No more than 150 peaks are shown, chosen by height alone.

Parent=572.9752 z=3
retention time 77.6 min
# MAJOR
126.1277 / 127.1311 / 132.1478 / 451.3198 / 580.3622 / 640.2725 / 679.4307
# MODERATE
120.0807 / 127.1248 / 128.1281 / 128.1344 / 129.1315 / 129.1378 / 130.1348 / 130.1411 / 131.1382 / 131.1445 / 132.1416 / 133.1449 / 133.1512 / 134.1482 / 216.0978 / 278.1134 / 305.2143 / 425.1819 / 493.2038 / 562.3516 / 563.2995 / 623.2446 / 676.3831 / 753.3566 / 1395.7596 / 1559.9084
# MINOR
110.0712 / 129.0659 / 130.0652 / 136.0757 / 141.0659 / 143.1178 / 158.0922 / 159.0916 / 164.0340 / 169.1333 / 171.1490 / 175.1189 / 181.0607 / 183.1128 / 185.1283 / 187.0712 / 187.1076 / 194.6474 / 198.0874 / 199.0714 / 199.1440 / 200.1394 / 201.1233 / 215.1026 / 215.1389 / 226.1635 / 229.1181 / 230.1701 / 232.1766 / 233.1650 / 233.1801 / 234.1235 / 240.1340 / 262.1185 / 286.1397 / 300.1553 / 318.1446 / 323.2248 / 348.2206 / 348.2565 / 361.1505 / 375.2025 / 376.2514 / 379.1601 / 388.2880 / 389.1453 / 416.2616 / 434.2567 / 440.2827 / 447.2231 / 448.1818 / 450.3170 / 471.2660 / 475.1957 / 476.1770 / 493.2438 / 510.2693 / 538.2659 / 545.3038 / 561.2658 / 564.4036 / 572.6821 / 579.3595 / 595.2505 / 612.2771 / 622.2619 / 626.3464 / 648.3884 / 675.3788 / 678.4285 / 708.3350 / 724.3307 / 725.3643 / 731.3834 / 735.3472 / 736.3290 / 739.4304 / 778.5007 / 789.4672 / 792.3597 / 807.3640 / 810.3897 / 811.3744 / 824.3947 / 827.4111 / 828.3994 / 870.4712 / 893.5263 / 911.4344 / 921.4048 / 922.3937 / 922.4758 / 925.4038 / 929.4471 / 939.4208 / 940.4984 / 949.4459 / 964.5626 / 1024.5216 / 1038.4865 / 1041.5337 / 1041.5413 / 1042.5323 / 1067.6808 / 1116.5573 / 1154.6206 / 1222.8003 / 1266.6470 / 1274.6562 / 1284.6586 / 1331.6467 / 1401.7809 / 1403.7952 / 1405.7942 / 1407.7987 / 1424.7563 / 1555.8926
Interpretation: SQYNFIADVVEK(+304.21)
How sure: secure
Alternatives: n/a
Formula: C72[13C]7H122N16[15N]2O24 | Calculated mass: 1715.9055 Da | Error: -1.0 ppm | Explained intensity: 76%
Fragment annotation: immonium F = 120.0807; reporter ion = 126.1277; reporter ion = 127.1248; reporter ion = 127.1311; reporter ion = 128.1281; reporter ion = 128.1344; reporter ion = 129.1315; reporter ion = 129.1378; reporter ion = 130.1348; reporter ion = 130.1411; reporter ion = 131.1382; reporter ion = 131.1445; reporter ion = 132.1416; reporter ion = 132.1478; reporter ion = 133.1449; reporter ion = 133.1512; reporter ion = 134.1482; immonium Y = 136.0757; VV-CO internal = 171.1490; IA internal = 185.1283; AD internal = 187.0712; DV-CO internal = 187.1076; b2-H2O+ = 198.0874; b2-NH3+ = 199.0714; VV internal = 199.1440; VE-CO internal = 201.1233; DV internal = 215.1026; b2+ = 216.0978; y1++ = 226.1635; VE internal = 229.1181; NF-CO internal = 234.1235; NF internal = 262.1185; YN internal = 278.1134; ADV internal = 286.1397; IAD internal = 300.1553; tag ion = 305.2143; b3-H2O+ = 361.1505; NFI internal = 375.2025; b3+ = 379.1601; YNF internal = 425.1819; FIAD internal = 447.2231; y1+ = 451.3198; b4-H2O+ = 475.1957; b4-NH3+ = 476.1770; b4+ = 493.2038; YNFI internal = 538.2659; y2-H2O+ = 562.3516; y2+ = 580.3622; a5+ = 612.2771; b5-H2O+ = 622.2619; b5-NH3+ = 623.2446; b5+ = 640.2725; y3+ = 679.4307; a6+ = 725.3643; b6-H2O+ = 735.3472; b6-NH3+ = 736.3290; b6+ = 753.3566; y4+ = 778.5007; b7-NH3+ = 807.3640; b7+ = 824.3947; y5+ = 893.5263; b8-H2O+ = 921.4048; b8-NH3+ = 922.3937; b8+ = 939.4208; y6+ = 964.5626; b9+ = 1038.4865

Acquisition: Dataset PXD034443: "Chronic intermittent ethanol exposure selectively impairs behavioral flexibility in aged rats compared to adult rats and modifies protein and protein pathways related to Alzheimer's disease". Organism of origin: Rattus norvegicus. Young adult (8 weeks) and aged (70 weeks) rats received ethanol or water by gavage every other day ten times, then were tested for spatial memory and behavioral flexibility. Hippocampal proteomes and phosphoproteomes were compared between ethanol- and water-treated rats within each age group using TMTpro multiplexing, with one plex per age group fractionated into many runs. Sample conditions: material: hippocampus; time: young adult (8 weeks old at start); tmt mix: ethanol gavage and water gavage rats; fraction: 19. Proteolysis was carried out with trypsin. The peptides were measured on Q Exactive HF.